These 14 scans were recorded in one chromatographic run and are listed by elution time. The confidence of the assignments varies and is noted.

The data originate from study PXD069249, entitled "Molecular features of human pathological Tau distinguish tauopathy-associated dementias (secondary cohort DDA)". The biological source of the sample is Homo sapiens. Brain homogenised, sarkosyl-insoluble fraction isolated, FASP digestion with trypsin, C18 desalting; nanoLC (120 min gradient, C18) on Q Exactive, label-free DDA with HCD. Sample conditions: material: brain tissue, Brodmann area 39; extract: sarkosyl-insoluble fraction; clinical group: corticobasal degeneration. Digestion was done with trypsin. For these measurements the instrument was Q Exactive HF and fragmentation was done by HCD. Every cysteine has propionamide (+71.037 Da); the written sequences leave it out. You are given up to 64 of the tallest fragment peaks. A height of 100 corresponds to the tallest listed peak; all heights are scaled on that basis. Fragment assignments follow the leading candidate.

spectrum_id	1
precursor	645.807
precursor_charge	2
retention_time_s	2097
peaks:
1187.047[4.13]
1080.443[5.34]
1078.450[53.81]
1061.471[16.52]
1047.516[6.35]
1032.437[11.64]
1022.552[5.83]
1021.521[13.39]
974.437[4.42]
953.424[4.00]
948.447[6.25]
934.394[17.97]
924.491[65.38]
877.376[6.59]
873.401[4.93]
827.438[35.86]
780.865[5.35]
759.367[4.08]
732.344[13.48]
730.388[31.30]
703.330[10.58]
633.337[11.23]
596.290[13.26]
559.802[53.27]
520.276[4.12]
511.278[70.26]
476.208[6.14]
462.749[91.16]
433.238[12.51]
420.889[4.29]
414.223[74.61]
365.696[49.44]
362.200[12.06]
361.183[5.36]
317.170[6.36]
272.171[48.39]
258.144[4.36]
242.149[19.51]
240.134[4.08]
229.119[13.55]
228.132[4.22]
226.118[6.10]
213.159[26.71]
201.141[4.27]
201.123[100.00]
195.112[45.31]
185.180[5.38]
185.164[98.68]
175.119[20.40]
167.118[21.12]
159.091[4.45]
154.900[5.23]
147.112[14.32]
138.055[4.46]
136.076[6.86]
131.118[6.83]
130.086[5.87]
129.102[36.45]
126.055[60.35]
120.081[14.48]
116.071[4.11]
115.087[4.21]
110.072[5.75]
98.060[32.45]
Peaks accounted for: 175.12 y1; 361.18 y3; 476.21 y4; 703.33 y6; 877.38 y7; 934.39 y8; 1078.45 y10; 213.16 b2; 185.16 a2
Candidates:
1. VIGSGCNLDS[+27.9949]AR	75%

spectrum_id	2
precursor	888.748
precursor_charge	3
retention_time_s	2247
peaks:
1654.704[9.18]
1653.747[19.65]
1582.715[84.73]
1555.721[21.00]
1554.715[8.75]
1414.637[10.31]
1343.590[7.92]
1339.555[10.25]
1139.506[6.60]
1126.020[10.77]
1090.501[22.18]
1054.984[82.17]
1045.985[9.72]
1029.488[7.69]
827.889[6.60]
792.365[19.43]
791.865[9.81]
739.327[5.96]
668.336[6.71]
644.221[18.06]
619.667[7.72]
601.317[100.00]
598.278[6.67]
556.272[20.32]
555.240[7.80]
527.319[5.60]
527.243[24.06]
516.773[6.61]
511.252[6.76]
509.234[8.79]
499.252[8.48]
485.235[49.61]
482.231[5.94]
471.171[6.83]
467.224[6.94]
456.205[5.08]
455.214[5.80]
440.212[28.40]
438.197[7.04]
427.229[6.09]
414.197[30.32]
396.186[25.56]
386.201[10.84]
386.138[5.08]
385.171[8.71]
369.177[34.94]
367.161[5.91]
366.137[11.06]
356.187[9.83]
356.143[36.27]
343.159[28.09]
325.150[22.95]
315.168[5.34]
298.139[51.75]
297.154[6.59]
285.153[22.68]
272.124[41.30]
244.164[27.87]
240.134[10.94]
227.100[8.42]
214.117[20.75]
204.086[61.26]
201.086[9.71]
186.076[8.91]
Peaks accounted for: 244.16 y2; 1343.59 y12; 1414.64 y13; 1582.72 y15; 791.87 y15(2+); 1653.75 y16; 1054.98 y21(2+); 1090.50 y22(2+); 1126.02 y23(2+); 272.12 b3; 343.16 b4; 414.20 b5; 485.24 b6; 556.27 b7; 1139.51 y10-H2O; 1045.99 y21-H2O(2+); 325.15 b4-H2O; 396.19 b5-H2O; 467.22 b6-H2O; 315.17 a4; 386.20 a5; 201.09 int AE; 214.12 int AAA; 227.10 int EP; 240.13 int AAP; 285.15 int AAAA; 297.15 int PAAG; 298.14 int PAE; 356.14 int EEP; 369.18 int APAE; 385.17 int PAES; 456.21 int PAESA; 471.17 int EEPS[+27.9949]; 527.24 int PAESAA; 555.24 int PAAGEE
Candidates:
1. AAEAAAAPAESAAPAAGEEPS[+27.9949]KEEGEPK	30%

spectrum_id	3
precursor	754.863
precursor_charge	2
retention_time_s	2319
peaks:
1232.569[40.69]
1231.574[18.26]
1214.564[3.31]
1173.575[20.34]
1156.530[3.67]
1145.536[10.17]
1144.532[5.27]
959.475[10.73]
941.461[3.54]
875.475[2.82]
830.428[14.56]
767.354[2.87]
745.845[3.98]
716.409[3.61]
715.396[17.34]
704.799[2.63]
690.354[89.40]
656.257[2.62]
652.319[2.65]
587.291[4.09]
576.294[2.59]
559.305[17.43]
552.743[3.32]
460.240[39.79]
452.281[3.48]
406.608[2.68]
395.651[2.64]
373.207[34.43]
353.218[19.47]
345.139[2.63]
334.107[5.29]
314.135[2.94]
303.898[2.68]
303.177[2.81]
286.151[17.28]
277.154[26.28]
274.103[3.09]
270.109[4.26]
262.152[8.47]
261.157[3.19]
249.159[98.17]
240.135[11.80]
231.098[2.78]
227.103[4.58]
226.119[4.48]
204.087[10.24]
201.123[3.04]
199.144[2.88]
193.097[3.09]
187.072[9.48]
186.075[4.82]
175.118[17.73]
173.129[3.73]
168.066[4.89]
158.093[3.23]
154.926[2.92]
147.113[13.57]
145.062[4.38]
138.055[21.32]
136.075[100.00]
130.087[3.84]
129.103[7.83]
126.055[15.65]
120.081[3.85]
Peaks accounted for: 147.11 y1; 373.21 y3; 460.24 y4; 559.31 y5; 715.40 y7; 830.43 y8; 959.48 y9; 1145.54 y11; 1232.57 y12; 277.15 b2; 129.10 y1-H2O; 130.09 y1-NH3; 941.46 y9-H2O; 1214.56 y12-H2O; 249.16 a2; 745.85 p-H2O(2+); 145.06 int SG; 173.13 int LS-CO; 187.07 int GE; 199.14 int VV; 201.12 int LS; 227.10 int PE; 274.10 int SGE; 314.14 int SPE; 136.08 Y immonium
Candidates:
1. YLSGEEN[+0.9840]GVVSPEK	99%
Matched intensity: 58% | Bonds covered: 9 of 13

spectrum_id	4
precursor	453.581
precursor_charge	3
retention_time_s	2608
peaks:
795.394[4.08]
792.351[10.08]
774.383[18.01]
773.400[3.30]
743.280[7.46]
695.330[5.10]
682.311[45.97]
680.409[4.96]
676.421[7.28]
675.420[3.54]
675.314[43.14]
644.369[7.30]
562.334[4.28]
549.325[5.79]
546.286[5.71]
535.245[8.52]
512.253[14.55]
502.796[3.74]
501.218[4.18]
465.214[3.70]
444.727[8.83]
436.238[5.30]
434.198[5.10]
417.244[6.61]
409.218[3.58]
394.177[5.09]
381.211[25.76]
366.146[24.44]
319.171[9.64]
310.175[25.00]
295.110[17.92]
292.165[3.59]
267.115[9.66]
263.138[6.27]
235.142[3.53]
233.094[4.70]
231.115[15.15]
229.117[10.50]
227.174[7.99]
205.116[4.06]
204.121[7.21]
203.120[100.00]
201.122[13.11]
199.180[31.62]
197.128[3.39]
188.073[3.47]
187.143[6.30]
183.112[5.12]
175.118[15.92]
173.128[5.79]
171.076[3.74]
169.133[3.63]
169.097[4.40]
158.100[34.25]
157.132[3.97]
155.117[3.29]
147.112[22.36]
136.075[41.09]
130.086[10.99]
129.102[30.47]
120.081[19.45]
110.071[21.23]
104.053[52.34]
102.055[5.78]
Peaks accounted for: 147.11 y1; 436.24 y4; 549.33 y5; 227.17 b2; 695.33 b6; 129.10 y1-H2O; 130.09 y1-NH3; 546.29 b10-H2O(2+); 199.18 a2; 102.06 E immonium; 110.07 H immonium
Candidates:
1. LIHSDEILTSTK isolated at M+2	65%

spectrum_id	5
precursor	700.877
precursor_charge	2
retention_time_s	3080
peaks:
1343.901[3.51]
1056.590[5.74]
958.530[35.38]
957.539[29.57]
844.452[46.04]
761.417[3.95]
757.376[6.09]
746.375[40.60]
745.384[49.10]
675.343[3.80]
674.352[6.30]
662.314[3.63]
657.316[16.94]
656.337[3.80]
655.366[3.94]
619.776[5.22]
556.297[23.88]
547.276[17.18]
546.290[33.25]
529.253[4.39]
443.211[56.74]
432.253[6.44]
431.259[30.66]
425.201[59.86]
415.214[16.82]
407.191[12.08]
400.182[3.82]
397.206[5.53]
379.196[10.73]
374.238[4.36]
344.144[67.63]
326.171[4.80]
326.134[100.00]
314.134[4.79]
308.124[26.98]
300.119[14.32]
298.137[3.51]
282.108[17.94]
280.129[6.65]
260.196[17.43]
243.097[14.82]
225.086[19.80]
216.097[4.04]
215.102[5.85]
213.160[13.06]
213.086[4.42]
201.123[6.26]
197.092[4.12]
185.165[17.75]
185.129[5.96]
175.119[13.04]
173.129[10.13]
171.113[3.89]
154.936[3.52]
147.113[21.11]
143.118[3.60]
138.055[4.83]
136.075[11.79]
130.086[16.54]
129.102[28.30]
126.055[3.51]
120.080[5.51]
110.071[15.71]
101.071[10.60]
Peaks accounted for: 443.21 y3; 556.30 y4; 655.37 y5; 674.35 b5; 745.38 b6; 844.45 b7; 957.54 b8; 425.20 y3-H2O; 656.34 b5-H2O; 657.32 b5-NH3; 110.07 H immonium
Candidates:
1. CMRLVAVICHL isolated at M+1	45%

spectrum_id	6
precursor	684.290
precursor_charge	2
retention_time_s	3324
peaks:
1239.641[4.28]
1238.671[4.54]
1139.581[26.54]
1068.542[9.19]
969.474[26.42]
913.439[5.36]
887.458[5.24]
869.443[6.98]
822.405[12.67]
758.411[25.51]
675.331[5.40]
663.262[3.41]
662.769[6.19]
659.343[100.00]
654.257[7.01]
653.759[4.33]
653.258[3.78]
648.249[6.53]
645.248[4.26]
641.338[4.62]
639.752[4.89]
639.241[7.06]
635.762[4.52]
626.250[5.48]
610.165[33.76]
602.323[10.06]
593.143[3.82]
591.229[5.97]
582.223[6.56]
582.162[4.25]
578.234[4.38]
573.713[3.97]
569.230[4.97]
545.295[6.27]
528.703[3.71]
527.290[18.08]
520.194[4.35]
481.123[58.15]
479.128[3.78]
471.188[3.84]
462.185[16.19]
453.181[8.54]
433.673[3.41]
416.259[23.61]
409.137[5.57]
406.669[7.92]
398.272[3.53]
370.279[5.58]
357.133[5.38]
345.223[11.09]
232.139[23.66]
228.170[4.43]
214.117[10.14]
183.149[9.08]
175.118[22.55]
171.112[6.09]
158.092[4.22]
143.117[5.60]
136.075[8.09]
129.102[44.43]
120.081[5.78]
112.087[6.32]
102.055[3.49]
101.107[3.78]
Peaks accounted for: 175.12 y1; 232.14 y2; 345.22 y3; 416.26 y4; 545.30 y5; 602.32 y6; 659.34 y7; 758.41 y8; 887.46 y9; 214.12 b2; 481.12 b4; 610.17 b5; 158.09 y1-NH3; 527.29 y5-H2O; 641.34 y7-H2O; 869.44 y9-H2O; 593.14 b5-NH3; 143.12 int LG-CO; 171.11 int LG; 102.06 E immonium; 112.09 R-NH3 immonium
Candidates:
1. VNVDEVGGEALGR and an iron(III) ion in place of three protons (+52.911 Da), position not fixed by the fragments	90%

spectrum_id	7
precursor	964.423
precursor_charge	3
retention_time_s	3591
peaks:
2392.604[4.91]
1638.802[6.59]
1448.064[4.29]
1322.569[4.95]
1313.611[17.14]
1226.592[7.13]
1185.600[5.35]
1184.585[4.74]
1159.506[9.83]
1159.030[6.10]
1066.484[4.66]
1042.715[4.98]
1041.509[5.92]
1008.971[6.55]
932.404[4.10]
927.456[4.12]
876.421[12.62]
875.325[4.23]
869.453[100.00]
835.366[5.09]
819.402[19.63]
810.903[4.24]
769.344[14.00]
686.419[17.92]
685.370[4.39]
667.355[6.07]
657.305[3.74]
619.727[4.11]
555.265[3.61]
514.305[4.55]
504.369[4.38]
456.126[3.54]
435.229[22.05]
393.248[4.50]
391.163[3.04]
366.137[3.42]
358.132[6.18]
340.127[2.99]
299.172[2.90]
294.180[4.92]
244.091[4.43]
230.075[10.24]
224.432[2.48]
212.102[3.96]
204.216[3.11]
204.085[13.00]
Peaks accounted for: 514.31 y4; 869.45 y8; 435.23 y8(2+); 1041.51 y10; 1226.59 y12; 1313.61 y13; 657.31 y13(2+); 819.40 y16(2+); 927.46 y18(2+); 1008.97 y19(2+); 1066.48 y20(2+); 1159.51 y21(2+); 230.08 b2; 358.13 b3; 875.33 b7; 810.90 y16-NH3(2+); 1322.57 y24-H2O(2+); 340.13 b3-H2O; 456.13 b4-NH3; 212.10 int PN; 244.09 int DQ
Candidates:
1. NDQDTWDYTN[+0.9840]PNLSGQGDPGSNPNKR	40%
2. NDQDTWDYTNPNLSGQGDPGSNPNKR isolated at M+1	30%

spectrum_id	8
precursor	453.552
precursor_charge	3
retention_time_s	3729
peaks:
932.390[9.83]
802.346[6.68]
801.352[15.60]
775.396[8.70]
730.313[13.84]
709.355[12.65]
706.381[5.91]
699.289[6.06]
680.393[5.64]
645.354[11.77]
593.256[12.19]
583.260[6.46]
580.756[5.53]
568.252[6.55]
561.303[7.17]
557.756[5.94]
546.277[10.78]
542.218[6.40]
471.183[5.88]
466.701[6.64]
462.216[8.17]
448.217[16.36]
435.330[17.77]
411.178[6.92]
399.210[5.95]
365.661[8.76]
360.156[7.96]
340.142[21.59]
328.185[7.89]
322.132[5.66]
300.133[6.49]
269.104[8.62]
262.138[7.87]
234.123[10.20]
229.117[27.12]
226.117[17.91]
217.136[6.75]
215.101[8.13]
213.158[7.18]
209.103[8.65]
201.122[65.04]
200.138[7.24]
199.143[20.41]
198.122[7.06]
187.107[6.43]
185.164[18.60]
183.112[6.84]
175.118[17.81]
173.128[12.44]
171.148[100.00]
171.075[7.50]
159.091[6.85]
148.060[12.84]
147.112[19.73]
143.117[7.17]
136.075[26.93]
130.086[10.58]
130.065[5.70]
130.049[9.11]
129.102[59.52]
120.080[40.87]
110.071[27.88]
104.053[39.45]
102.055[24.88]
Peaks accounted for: 148.06 y1; 462.22 y4; 593.26 y5; 730.31 y6; 365.66 y6(2+); 801.35 y7; 932.39 y8; 466.70 y8(2+); 580.76 y10(2+); 199.14 b2; 130.05 y1-H2O; 130.07 y2-NH3(2+); 171.15 a2; 328.19 int VDL; 340.14 int MAH; 360.16 int DLM; 411.18 int AHMA; 471.18 int MAHM; 102.06 E immonium; 104.05 M immonium; 110.07 H immonium
Candidates:
1. VVDLMAHMAS[+27.9949]KE	90%
Matched intensity: 39% | Bonds covered: 7 of 11

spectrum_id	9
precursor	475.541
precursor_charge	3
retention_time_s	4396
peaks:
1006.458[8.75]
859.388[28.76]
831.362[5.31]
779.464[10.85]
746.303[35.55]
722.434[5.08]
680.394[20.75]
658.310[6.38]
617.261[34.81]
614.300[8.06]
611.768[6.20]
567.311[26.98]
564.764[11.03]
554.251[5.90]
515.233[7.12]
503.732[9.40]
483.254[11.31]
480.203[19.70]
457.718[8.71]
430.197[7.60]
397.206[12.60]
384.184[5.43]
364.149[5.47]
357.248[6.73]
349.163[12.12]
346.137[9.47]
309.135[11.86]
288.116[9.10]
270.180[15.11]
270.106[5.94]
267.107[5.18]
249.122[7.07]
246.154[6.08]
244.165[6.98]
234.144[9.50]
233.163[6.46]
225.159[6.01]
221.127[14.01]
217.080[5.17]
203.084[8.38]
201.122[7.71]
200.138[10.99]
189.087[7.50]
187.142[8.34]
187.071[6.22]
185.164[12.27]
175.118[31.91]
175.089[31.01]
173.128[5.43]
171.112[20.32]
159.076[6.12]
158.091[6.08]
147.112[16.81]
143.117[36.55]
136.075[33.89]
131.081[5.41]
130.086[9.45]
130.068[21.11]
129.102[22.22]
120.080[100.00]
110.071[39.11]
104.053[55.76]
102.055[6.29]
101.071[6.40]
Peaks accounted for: 175.12 y1; 349.16 y2; 480.20 y3; 617.26 y4; 309.14 y4(2+); 746.30 y5; 859.39 y6; 430.20 y6(2+); 1006.46 y7; 503.73 y7(2+); 554.25 y8(2+); 611.77 y9(2+); 203.08 b2; 158.09 y1-NH3; 175.09 a2; 159.08 int AD-CO; 187.07 int AD; 189.09 int DT-CO; 217.08 int DT; 221.13 int TF-CO; 249.12 int TF; 267.11 int EH; 270.11 int ADT-H2O; 288.12 int ADT; 346.14 int DTF-H2O; 364.15 int DTF; 102.06 E immonium; 104.05 M immonium; 110.07 H immonium; 120.08 F immonium
Candidates:
1. MADTFLEHMCR	99%
Matched intensity: 57% | Bonds covered: 9 of 10

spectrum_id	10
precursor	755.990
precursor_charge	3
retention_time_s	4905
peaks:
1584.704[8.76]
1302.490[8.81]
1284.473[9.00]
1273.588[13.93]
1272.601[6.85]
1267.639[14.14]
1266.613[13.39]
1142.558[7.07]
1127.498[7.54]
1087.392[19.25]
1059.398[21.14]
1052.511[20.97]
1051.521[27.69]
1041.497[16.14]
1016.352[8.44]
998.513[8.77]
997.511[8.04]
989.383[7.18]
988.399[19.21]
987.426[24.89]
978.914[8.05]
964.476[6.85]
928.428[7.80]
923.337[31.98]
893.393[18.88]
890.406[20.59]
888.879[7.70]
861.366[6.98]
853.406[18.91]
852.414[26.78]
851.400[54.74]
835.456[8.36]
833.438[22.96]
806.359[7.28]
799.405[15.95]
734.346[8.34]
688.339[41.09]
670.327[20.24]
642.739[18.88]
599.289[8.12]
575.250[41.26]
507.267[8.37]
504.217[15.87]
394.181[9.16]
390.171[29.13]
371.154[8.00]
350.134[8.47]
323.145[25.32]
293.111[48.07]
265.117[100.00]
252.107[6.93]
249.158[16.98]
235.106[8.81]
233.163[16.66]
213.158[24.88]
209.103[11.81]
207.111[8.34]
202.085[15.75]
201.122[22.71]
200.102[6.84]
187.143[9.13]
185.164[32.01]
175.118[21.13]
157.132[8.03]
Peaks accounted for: 390.17 y3; 504.22 y4; 575.25 y5; 688.34 y6; 851.40 y7; 964.48 y8; 1051.52 y9; 987.43 y20(2+); 293.11 b2; 350.13 b3; 1016.35 b11; 1087.39 b12; 1302.49 b14; 235.11 y2-H2O; 978.91 y20-NH3(2+); 1284.47 b14-H2O; 265.12 a2; 1059.40 a12; 200.10 int GAA; 323.15 int ANH; 394.18 int ANHA
Candidates:
1. YEGSGEDGGAAAQSLYIANHAY, carrying a sodium ion in place of a proton (+21.982 Da) at an undetermined site	90%

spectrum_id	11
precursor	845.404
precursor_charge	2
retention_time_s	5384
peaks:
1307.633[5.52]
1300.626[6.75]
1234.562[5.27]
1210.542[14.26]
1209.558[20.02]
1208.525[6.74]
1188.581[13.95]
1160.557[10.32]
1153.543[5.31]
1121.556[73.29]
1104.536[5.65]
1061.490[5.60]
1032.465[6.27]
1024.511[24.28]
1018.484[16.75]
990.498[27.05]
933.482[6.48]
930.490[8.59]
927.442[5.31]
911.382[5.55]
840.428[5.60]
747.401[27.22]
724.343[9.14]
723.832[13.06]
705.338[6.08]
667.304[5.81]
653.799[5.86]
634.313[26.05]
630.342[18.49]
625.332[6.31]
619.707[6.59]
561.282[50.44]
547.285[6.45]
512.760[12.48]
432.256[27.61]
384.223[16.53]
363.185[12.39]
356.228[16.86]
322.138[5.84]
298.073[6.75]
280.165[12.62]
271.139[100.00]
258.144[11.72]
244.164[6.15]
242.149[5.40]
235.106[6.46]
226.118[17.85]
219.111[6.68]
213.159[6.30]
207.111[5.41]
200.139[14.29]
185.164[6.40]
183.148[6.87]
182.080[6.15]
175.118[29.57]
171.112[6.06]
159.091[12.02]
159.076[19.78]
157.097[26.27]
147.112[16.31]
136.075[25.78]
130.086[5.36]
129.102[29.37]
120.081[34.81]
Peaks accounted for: 147.11 y1; 363.19 y3; 630.34 y6; 653.80 y13(2+); 157.10 b2; 271.14 b3; 384.22 b4; 130.09 y1-NH3; 258.14 y2-H2O; 1210.54 b13-H2O; 129.10 a2; 356.23 a4; 226.12 int PGA; 242.15 int AAV
Candidates:
1. GVNLPGAAVDLPAVSEK + an iron(III) ion in place of three protons (+52.911 Da) (site open)	40%

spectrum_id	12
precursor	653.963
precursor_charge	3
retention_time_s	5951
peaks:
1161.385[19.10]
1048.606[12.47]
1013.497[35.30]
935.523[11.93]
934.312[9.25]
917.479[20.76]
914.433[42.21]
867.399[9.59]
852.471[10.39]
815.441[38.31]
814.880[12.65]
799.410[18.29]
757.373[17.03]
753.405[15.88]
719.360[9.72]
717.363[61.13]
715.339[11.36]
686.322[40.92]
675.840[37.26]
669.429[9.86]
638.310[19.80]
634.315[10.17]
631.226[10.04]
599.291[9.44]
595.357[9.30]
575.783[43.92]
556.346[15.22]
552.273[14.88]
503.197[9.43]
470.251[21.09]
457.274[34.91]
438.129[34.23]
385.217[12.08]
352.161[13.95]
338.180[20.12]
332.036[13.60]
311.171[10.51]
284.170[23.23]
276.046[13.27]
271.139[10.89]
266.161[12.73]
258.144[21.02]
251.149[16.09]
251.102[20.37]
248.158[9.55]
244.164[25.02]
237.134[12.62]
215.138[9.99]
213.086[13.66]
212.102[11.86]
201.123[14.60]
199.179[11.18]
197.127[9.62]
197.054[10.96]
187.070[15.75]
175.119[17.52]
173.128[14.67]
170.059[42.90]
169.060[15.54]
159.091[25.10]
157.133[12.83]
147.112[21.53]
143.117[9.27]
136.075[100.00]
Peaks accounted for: 147.11 y1; 248.16 y2; 385.22 y3; 595.36 y5; 815.44 y7; 271.14 b3; 136.08 Y immonium; 159.09 W immonium
Candidates:
1. VGNPWDPNVLYGPLHTK with an iron(III) ion in place of three protons (+52.911 Da) (unlocalised)	40%

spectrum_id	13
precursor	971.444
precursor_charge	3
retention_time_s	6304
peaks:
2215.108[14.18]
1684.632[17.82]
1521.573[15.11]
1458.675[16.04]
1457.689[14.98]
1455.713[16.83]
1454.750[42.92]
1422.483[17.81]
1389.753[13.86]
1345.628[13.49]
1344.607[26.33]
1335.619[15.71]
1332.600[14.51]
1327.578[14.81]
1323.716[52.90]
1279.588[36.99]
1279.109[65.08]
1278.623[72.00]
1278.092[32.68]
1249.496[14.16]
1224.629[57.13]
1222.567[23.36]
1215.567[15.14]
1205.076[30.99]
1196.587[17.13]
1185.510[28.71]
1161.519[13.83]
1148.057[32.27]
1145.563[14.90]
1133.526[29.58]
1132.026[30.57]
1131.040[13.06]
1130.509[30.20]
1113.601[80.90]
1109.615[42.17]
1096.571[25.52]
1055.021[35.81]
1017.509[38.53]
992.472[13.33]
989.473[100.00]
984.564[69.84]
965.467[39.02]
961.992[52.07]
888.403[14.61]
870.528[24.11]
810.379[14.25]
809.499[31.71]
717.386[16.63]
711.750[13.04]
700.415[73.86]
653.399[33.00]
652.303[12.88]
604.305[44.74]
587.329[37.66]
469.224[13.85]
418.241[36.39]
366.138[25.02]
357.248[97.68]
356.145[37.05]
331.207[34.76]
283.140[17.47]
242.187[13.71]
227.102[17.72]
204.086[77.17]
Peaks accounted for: 652.30 y5; 810.38 y7; 1249.50 y10; 1161.52 b12; 1185.51 y10-CH4SO; 888.40 b9-H2O
Candidates:
1. SVHFGGFSSPGTPGQAFYEM[+15.9949]ASFSENR isolated at M+2	55%

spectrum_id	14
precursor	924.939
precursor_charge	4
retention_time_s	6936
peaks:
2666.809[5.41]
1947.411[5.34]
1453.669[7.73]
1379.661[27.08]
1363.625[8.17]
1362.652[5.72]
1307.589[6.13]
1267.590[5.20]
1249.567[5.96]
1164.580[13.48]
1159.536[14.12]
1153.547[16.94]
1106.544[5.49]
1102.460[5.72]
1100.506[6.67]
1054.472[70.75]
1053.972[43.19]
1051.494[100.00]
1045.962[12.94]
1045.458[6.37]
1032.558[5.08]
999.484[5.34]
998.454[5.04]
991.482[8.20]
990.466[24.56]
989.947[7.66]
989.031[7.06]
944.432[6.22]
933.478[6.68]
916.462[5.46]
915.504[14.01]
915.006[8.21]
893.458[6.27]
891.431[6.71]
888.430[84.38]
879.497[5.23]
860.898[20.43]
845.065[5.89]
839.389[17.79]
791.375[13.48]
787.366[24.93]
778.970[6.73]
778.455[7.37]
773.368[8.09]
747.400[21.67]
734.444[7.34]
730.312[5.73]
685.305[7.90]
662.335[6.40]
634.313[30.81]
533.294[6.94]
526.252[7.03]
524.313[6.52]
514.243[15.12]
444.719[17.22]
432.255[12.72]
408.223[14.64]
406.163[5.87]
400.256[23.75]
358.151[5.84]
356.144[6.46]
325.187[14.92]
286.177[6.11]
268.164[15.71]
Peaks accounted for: 533.29 y5; 662.34 y6; 791.38 y7; 888.43 y8; 444.72 y8(2+); 1051.49 y9; 526.25 y9(2+); 1164.58 y10; 1379.66 y12; 358.15 b3; 514.24 b5; 730.31 b7; 787.37 b15(2+); 860.90 b16(2+); 989.95 b18(2+); 1053.97 b19(2+); 773.37 y7-H2O; 1362.65 y12-NH3; 1045.46 b19-NH3(2+); 268.16 int GPI; 325.19 int PIN; 356.14 int PEE; 406.16 int FEE; 685.31 int PEESLE; 1045.96 b19-NH3(2+) iso1; 1054.47 b19(2+) iso1
Candidates:
1. YGHGVSEEDKGFGPIFEEQPINTIYPEESLEGK isolated at M+1	60%
2. YGHGVSEEDKGFGPIFEEQ[+0.9840]PINTIYPEESLEGK	20%
3. YGHGVSEEDKGFGPIFEEQPIN[+0.9840]TIYPEESLEGK	5%